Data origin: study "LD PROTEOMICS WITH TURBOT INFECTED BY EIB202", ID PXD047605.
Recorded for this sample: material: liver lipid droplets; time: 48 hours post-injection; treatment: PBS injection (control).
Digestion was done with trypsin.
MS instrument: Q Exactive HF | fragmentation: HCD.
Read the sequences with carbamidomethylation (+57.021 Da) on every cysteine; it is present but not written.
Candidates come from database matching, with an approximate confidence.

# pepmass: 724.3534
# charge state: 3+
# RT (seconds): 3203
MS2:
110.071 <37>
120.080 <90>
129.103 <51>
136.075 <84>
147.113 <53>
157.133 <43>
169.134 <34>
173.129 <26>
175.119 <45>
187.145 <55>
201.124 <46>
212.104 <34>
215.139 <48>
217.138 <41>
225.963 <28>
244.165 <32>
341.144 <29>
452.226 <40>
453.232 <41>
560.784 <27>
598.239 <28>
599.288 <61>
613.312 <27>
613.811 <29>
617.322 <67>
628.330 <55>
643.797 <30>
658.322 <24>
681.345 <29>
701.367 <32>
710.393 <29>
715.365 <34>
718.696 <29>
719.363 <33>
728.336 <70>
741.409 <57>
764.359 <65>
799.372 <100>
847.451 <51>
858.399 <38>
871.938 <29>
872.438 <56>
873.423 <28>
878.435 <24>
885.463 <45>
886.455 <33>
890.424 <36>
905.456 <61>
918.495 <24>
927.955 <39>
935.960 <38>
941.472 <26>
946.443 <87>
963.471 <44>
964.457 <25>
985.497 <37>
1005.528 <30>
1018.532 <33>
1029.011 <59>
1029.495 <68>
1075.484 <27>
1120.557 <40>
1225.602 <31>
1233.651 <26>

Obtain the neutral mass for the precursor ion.
Neutral mass: 2170.038 Da; formula: (m/z − 1.00728) × 3.

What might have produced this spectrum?
1. KDELAAISGPNEFAEFYNR: 99%

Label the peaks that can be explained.
120.080 = imm F | 136.075 = imm Y | 175.119 = y1 | 341.144 = int(PNE) | 452.226 = y3 | 599.288 = y4 | 613.312 = b12++ | 613.811 = b12++ isotope | 628.330 = b6 | 643.797 = y10++ | 728.336 = y5 | 741.409 = b7 | 799.372 = y6 | 885.463 = b9 | 946.443 = y7 | 964.457 = y17++ | 1075.484 = y8 | 1225.602 = b12

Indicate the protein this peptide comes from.
Putative splicing factor 3A subunit 3 (sf3a3, A0A2U9BLA7), residues 69 to 87 (other genes whose proteins hold it: 1).

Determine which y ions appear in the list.
y1, y3, y4, y5, y6, y7, y8, y10 and y17.

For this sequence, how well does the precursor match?
A theoretical m/z of 724.3516 puts the error at +2.4 ppm.

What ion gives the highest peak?
m/z 799.372 corresponds to y6, i.e. the last 6 residues (AEFYNR), charge 1+.